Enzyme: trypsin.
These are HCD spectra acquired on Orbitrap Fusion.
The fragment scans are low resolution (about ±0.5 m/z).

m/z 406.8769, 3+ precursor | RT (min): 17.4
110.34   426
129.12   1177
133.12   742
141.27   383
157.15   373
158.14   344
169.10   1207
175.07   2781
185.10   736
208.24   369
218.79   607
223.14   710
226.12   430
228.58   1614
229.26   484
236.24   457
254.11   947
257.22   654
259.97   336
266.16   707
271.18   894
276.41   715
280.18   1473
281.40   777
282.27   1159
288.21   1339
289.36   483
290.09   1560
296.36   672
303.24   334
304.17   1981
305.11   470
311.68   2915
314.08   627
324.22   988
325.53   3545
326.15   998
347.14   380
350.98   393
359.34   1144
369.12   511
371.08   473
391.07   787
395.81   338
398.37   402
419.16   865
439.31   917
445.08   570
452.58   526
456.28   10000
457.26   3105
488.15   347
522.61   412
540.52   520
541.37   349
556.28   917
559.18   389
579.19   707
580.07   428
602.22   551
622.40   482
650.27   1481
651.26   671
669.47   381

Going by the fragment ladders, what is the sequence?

Precursor: m/z 406.8769; charge: 3+; neutral mass: 1217.609 Da.

y ions in order from the C-terminus, measured from water plus a proton (19.018):
y1 175.07: +156.05 = R
y2 288.21: +113.14 = L/I
y3 359.34: +71.13 = A
y4 456.28: +96.94 = P
MH+ exceeds the last y ion by 762.34, corresponding to a gap (residues unknown)

Reading from the N-terminal end, the b series starts at a proton (1.007):
b 282.27: +281.26 = a gap (residues unknown)
b 419.16: +136.89 = H
b 579.19: +160.03 = C(+57.02)
b 650.27: +71.08 = A

Across the two ladders, b 650.27 to the complement of y 456.28: 113.07 = L/I

From these steps alone: <gap 281.26>HC(cam)ALPALR. Mass does not tell L from I, so L stands for either.

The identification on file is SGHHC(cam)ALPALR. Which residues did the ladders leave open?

Gap 281.26 -> SGH (281.112)
Its calculated mass is 1217.609 Da, and the precursor gives 1217.609.

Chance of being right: 99%
Explained peaks: y1-18 at 157.15, y1 at 175.07, y4^2 at 228.58, a3 at 254.11, y2-17 at 271.18, b3 at 282.27, y2 at 288.21, b5^2 at 290.09, b6^2 at 325.53, y3 at 359.34, b4 at 419.16, y4-17 at 439.31, y4 at 456.28, y4+i at 457.26, b5 at 579.19, b6 at 650.27, b6+i at 651.26